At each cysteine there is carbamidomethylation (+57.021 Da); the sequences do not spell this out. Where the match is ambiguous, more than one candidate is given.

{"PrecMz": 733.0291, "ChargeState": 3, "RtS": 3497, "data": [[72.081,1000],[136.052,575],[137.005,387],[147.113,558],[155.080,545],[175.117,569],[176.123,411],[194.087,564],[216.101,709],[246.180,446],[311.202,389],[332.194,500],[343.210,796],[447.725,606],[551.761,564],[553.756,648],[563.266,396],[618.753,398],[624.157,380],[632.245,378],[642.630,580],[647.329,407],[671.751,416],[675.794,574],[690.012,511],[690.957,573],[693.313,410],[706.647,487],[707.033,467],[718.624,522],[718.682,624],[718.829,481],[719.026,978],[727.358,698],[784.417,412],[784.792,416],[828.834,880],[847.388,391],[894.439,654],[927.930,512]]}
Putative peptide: not identified
Precursor neutral mass: 2196.065 Da

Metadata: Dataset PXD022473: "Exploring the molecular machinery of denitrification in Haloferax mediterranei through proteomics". The sample was taken from Haloferax mediterranei ATCC 33500. Conditions of this sample: strain: R-4 (ATCC 33500); material: membrane fraction (detergent micelles); genotype: wild type; treatment: anaerobic with 50 mM nitrate (denitrifying); time: 6 days anaerobic incubation; medium: 20% salt water with 0.5% yeast extract; extract: Triton X-100 solubilised membrane proteins; method: reversed-phase peptide LC, positive ESI QTOF, Auto MS/MS. The enzyme used for digestion was trypsin. MS2 fragmentation method: CID.